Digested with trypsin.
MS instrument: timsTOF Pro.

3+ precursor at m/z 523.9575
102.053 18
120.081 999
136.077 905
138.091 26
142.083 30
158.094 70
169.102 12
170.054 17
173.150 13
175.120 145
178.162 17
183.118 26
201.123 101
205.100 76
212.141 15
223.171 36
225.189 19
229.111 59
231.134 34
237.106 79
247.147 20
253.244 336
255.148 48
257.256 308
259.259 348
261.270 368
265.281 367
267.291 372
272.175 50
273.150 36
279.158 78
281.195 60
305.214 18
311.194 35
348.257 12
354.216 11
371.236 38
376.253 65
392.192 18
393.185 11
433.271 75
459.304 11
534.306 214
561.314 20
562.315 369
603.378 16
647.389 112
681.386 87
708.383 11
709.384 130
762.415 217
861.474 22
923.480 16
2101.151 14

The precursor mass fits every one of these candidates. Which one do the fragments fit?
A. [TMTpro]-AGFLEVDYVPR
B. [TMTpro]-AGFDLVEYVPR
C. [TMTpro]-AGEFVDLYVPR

Answer: C
Number of matched b and y ions: 6 for A, 7 for B and 12 for C.

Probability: 0.99
Peak annotations:
- immonium F, 120.081
- immonium Y, 136.077
- y1-NH3, 158.094
- y1, 175.120
- y2-NH3, 255.148
- y2, 272.175
- intact tag, 305.214
- a1, 348.257
- y3-NH3, 354.216
- y3, 371.236
- b1, 376.253
- b2, 433.271
- y4, 534.306
- b3, 562.315
- y5, 647.389
- a4, 681.386
- b4, 709.384
- y6, 762.415
- y7, 861.474
- b6, 923.480